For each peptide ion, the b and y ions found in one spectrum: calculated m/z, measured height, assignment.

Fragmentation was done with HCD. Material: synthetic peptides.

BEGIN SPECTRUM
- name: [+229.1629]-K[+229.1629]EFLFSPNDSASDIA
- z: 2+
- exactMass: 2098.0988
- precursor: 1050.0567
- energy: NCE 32
203.1390 = 0.11 (y2+)
405.1980 = 0.01 (y4+)
587.4281 = 0.22 (b1+)
654.3918 = 0.03 (b7++)
711.4133 = 0.17 (b8++)
716.4707 = 0.23 (b2+)
768.9268 = 1.00 (b9++)
812.4427 = 0.43 (b10++)
847.9614 = 0.24 (b11++)
863.5391 = 0.24 (b3+)
889.3898 = 0.08 (y9+)
891.4774 = 0.10 (b12++)
948.9908 = 0.89 (b13++)
976.4218 = 0.02 (y10+)
976.6232 = 0.32 (b4+)
1005.5328 = 0.08 (b14++)
1123.6915 = 0.37 (b5+)
1210.7236 = 0.34 (b6+)
1421.8193 = 0.02 (b8+)
1536.8462 = 0.02 (b9+)
END SPECTRUM

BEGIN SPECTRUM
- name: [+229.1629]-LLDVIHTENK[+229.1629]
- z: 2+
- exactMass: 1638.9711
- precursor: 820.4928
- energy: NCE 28
343.2543 = 0.40 (b1+)
376.2757 = 0.25 (y1+)
456.3383 = 0.31 (b2+)
490.3187 = 0.29 (y2+)
571.3653 = 1.00 (b3+)
619.3613 = 0.21 (y3+)
649.3693 = 0.11 (y9++)
670.4337 = 0.50 (b4+)
720.4089 = 0.48 (y4+)
783.5178 = 0.70 (b5+)
857.4678 = 0.77 (y5+)
920.5767 = 0.21 (b6+)
970.5519 = 0.33 (y6+)
1069.6204 = 0.48 (y7+)
1150.6670 = 0.10 (b8+)
1184.6472 = 0.21 (y8+)
1264.7098 = 0.09 (b9+)
1297.7313 = 0.23 (y9+)
END SPECTRUM

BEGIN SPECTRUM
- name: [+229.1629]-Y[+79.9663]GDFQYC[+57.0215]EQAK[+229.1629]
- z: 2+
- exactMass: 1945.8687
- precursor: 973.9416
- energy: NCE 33
376.2757 = 1.00 (y1+)
447.3128 = 0.35 (y2+)
473.1999 = 0.18 (b1+)
575.3714 = 0.29 (y3+)
645.2483 = 0.93 (b3+)
704.4140 = 0.13 (y4+)
792.3167 = 0.15 (b4+)
864.4446 = 0.26 (y5+)
920.3752 = 0.31 (b5+)
1027.5081 = 0.32 (y6+)
1083.4386 = 0.21 (b6+)
1155.5665 = 0.12 (y7+)
1302.6350 = 0.30 (y8+)
1571.6075 = 0.09 (b10+)
END SPECTRUM

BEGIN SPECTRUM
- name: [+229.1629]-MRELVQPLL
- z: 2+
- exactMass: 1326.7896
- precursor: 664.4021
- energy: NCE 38
132.1019 = 0.02 (y1+)
245.1860 = 0.15 (y2+)
342.2387 = 0.26 (y3+)
361.2107 = 0.01 (b1+)
380.2229 = 0.09 (b4++)
429.7571 = 0.14 (b5++)
470.2973 = 0.01 (y4+)
493.7864 = 1.00 (b6++)
517.3118 = 0.02 (b2+)
542.3127 = 0.60 (b7++)
598.8548 = 0.24 (b8++)
646.3544 = 0.03 (b3+)
759.4385 = 0.06 (b4+)
858.5069 = 0.17 (b5+)
986.5654 = 0.36 (b6+)
END SPECTRUM

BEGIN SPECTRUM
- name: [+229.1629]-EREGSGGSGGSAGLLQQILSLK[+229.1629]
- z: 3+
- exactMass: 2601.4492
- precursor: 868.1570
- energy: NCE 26
359.2128 = 0.02 (b1+)
376.2757 = 0.29 (y1+)
489.3598 = 0.20 (y2+)
523.7568 = 0.01 (b9++)
529.8422 = 0.04 (y7++)
576.3918 = 0.57 (y3+)
586.3842 = 0.02 (y8++)
595.7836 = 0.02 (b11++)
631.3021 = 0.07 (b12++)
659.8129 = 0.07 (b13++)
689.4759 = 0.77 (y4+)
716.3549 = 0.34 (b14++)
772.8970 = 0.54 (b15++)
802.5599 = 0.36 (y5+)
836.9262 = 0.70 (b16++)
845.4315 = 0.06 (b6+)
900.9555 = 0.98 (b17++)
930.6185 = 0.22 (y6+)
957.4976 = 1.00 (b18++)
1014.0396 = 0.56 (b19++)
1057.5555 = 0.22 (b20++)
1058.6771 = 0.17 (y7+)
1114.0977 = 0.14 (b21++)
1171.7612 = 0.06 (y8+)
1190.5599 = 0.02 (b11+)
1261.5970 = 0.03 (b12+)
1318.6185 = 0.02 (b13+)
1341.8667 = 0.01 (y10+)
1672.8452 = 0.03 (b16+)
END SPECTRUM

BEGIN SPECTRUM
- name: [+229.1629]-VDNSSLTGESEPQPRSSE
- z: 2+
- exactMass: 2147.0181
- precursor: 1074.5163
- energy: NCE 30
329.2386 = 0.38 (b1+)
444.2656 = 1.00 (b2+)
575.2784 = 0.29 (y5+)
645.3405 = 0.11 (b4+)
732.3726 = 0.13 (b5+)
800.3897 = 0.90 (y7+)
845.4566 = 0.13 (b6+)
913.9577 = 0.16 (b15++)
946.5043 = 0.10 (b7+)
957.4738 = 0.07 (b16++)
1000.9897 = 0.08 (b17++)
1003.5258 = 0.04 (b8+)
1016.4644 = 0.24 (y9+)
1132.5684 = 0.19 (b9+)
1145.5070 = 0.04 (y10+)
1202.5284 = 0.11 (y11+)
1219.6003 = 0.07 (b10+)
1303.5760 = 0.09 (y12+)
1348.6429 = 0.28 (b11+)
1416.6602 = 0.05 (y13+)
1503.6921 = 0.03 (y14+)
1573.7543 = 0.06 (b13+)
1704.7671 = 0.08 (y16+)
END SPECTRUM

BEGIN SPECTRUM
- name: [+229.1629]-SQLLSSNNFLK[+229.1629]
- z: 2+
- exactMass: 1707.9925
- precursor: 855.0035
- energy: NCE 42
317.2022 = 0.49 (b1+)
376.2757 = 0.63 (y1+)
445.2608 = 1.00 (b2+)
489.3598 = 0.25 (y2+)
558.3448 = 0.61 (b3+)
636.4282 = 0.11 (y3+)
671.4290 = 0.29 (b4+)
750.4711 = 0.06 (y4+)
758.4610 = 0.13 (b5+)
845.4930 = 0.05 (b6+)
864.5141 = 0.04 (y5+)
951.5461 = 0.05 (y6+)
959.5359 = 0.06 (b7+)
1038.5781 = 0.08 (y7+)
1073.5789 = 0.09 (b8+)
1151.6622 = 0.04 (y8+)
1220.6472 = 0.03 (b9+)
1264.7462 = 0.01 (y9+)
1333.7313 = 0.01 (b10+)
END SPECTRUM

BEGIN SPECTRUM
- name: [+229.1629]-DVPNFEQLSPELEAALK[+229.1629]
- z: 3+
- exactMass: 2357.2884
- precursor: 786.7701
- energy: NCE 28
376.2757 = 1.00 (y1+)
444.2656 = 0.25 (b2+)
489.3598 = 0.65 (y2+)
550.3317 = 0.39 (y8++)
560.3969 = 0.44 (y3+)
593.8477 = 0.11 (y9++)
631.4340 = 0.45 (y4+)
655.3613 = 0.26 (b4+)
760.4766 = 0.34 (y5+)
802.4297 = 0.25 (b5+)
873.5607 = 0.19 (y6+)
931.4723 = 0.28 (b6+)
1059.5309 = 0.34 (b7+)
1099.6560 = 0.82 (y8+)
1172.6149 = 0.31 (b8+)
1186.6881 = 0.31 (y9+)
1259.6470 = 0.75 (b9+)
END SPECTRUM

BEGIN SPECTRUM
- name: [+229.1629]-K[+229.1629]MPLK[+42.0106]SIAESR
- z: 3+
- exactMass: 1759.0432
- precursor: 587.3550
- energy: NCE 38
175.1190 = 0.29 (y1+)
262.1510 = 1.00 (y2+)
294.2177 = 0.31 (b1++)
359.7379 = 0.41 (b2++)
391.1936 = 0.03 (y3+)
408.2643 = 0.07 (b3++)
462.2307 = 0.12 (y4+)
464.8063 = 0.20 (b4++)
549.8591 = 0.37 (b5++)
575.3148 = 0.08 (y5+)
593.3751 = 0.41 (b6++)
649.9172 = 0.14 (b7++)
662.3468 = 0.27 (y6+)
685.4357 = 0.15 (b8++)
718.4686 = 0.10 (b2+)
749.9570 = 0.12 (b9++)
793.4730 = 0.05 (b10++)
832.4523 = 0.15 (y7+)
928.6054 = 0.04 (b4+)
1042.5891 = 0.23 (y9+)
1173.6296 = 0.05 (y10+)
END SPECTRUM

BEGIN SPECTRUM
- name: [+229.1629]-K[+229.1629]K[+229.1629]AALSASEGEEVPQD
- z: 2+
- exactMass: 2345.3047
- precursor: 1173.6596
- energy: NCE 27
262.1034 = 0.01 (y2+)
359.1561 = 0.27 (y3+)
458.2245 = 0.03 (y4+)
587.4281 = 0.01 (b1+)
787.4977 = 0.04 (b9++)
880.5297 = 0.06 (b11++)
945.0510 = 0.29 (b12++)
994.5852 = 1.00 (b13++)
1043.1116 = 0.01 (b14++)
1107.1409 = 0.07 (b15++)
1199.8442 = 0.02 (b5+)
1573.9880 = 0.01 (b9+)
1988.1631 = 0.02 (b13+)
END SPECTRUM